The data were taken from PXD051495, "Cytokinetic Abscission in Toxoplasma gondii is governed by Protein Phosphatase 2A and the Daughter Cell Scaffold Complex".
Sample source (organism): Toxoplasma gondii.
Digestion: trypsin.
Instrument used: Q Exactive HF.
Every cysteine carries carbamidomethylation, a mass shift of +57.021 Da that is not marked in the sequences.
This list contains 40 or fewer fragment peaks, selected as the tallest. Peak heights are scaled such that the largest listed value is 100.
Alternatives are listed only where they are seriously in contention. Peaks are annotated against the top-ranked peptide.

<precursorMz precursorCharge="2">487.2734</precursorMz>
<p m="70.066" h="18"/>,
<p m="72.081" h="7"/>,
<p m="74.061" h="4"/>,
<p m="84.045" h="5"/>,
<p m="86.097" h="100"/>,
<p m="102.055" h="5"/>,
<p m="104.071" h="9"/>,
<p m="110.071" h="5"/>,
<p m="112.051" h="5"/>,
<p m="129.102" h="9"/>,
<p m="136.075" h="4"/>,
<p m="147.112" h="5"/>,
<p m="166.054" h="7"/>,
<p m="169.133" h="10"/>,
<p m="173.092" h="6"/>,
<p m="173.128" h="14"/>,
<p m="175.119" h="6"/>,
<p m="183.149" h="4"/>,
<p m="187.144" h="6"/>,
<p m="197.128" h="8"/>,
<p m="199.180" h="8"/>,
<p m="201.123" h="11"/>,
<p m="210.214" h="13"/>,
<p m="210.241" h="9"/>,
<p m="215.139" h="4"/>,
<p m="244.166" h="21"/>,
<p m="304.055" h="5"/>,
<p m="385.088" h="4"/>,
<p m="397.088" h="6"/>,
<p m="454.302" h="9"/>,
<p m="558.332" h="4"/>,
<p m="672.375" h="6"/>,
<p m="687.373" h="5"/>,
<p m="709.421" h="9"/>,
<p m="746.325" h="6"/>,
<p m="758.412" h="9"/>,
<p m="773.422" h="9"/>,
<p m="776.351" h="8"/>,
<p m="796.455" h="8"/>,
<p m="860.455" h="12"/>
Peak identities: 70.066 P immonium, 74.061 T immonium, 86.097 L/I immonium, 129.102 y1-H2O, 147.112 y1, 173.092 int(TA), 173.128 a2, 201.123 b2, 244.166 y2, 454.302 y4, 672.375 y6, 709.421 y7-CH4SO, 773.422 y7, 796.455 y8-CH4SO, 860.455 y8
Assignment: ISTAM(ox)PIPK, firm
Molecular formula: C43H76N10O13S; Monoisotopic mass: 972.5314 Da; Bonds covered: 6 of 8; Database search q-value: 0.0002; Observed mass: 972.532 Da; Residues whose order the peaks leave open: A4-M5, P6-I7